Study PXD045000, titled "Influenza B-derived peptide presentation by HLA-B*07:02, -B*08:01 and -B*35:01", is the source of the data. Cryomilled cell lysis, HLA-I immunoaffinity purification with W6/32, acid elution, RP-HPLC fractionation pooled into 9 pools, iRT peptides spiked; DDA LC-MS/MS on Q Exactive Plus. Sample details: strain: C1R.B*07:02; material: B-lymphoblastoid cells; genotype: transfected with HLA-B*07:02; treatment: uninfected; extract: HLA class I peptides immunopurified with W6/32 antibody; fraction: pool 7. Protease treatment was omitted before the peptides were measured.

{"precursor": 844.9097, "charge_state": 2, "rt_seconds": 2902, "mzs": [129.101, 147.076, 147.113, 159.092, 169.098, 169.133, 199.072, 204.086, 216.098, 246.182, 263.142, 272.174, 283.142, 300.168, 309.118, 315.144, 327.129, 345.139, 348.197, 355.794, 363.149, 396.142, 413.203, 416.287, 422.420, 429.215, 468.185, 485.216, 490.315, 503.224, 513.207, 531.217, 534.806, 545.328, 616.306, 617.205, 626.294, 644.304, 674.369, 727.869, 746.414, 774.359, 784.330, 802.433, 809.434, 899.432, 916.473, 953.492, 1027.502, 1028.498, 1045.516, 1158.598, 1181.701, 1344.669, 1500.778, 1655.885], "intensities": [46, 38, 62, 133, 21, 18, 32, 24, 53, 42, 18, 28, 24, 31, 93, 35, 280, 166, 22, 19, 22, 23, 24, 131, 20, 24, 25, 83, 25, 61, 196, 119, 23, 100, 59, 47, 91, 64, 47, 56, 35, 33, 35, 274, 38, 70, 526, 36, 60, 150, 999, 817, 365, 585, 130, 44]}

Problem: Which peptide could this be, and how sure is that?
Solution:
* ESQWLENGAEEGIVK 99%

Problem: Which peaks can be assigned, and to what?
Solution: 147.113 y1, 246.182 y2, 416.287 y4, 545.328 y5, 674.369 y6, 802.433 y8, 916.473 y9, 1045.516 y10, 1158.598 y11, 1344.669 y12, 345.139 b3, 531.217 b4, 644.304 b5, 129.101 y1-H2O, 899.432 y9-NH3, 1027.502 y10-H2O, 1028.498 y10-NH3, 727.869 y13-H2O^2, 199.072 b2-H2O, 327.129 b3-H2O, 513.207 b4-H2O, 626.294 b5-H2O, 503.224 a4, 616.306 a5, 216.098 SQ internal, 272.174 WL-CO internal, 300.168 WL internal, 315.144 QW internal, 429.215 WLE internal, 159.092 imm W

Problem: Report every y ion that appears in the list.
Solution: y1, y2, y4, y5, y6, y8, y9, y10, y11 and y12.

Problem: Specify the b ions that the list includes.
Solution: b3, b4 and b5.